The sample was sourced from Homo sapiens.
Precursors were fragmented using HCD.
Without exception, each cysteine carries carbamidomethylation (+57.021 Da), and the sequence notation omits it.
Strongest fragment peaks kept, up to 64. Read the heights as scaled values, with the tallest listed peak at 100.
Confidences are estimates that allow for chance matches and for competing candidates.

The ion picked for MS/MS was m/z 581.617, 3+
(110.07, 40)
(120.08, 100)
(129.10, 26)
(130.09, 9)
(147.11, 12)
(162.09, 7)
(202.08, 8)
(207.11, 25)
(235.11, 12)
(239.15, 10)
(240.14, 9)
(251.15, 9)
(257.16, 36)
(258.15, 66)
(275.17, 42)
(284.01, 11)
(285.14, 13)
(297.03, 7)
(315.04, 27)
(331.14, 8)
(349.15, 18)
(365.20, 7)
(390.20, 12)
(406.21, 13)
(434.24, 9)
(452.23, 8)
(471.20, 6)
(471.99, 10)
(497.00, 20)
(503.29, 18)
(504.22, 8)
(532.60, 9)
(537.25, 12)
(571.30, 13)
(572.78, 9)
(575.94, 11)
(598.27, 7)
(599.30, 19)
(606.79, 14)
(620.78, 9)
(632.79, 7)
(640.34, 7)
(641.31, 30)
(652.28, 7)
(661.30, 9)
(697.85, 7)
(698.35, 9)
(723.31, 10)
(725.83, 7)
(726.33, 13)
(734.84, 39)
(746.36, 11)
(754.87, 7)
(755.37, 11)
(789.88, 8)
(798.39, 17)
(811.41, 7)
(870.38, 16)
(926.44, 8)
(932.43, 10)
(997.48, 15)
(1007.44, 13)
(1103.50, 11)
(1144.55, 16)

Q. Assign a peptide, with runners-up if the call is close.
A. FSNLHFADNGHLDQK [very strong, 99%]

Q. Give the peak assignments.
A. imm. F 120.08, y_2-NH3 258.15, y_2 275.17, imm. H 110.07, b_13++ 734.84, y_2-H2O 257.16, y_11++ 641.31, y_1-H2O 129.10, a_2 207.11, b_5 599.30, y_4 503.29, b_3 349.15, y_14++ 798.39, y_10 1144.55, y_9 997.48, a_5 571.30, int(HF) 285.14, b_13-NH3++ 726.33, y_7++ 406.21, b_2 235.11, y_3 390.20, y_1 147.11, b_6 746.36, prec-NH3+++ 575.94, b_10 1103.50, y_13++ isotope 755.37, b_8 932.43, y_10++ 572.78, b_11++ 620.78, y_12++ isotope 698.35, y_14+++ 532.60, y_1-NH3 130.09, int(LH) 251.15, int(SN) 202.08, y_8 926.44, y_14-NH3++ 789.88, b_3-H2O 331.14, int(SNLH) 452.23, y_12++ 697.85, y_7 811.41, b_13-H2O++ 725.83, int(NLH) 365.20, y_11-NH3++ 632.79, y_5 640.34, y_13++ 754.87, int(HFAD) 471.20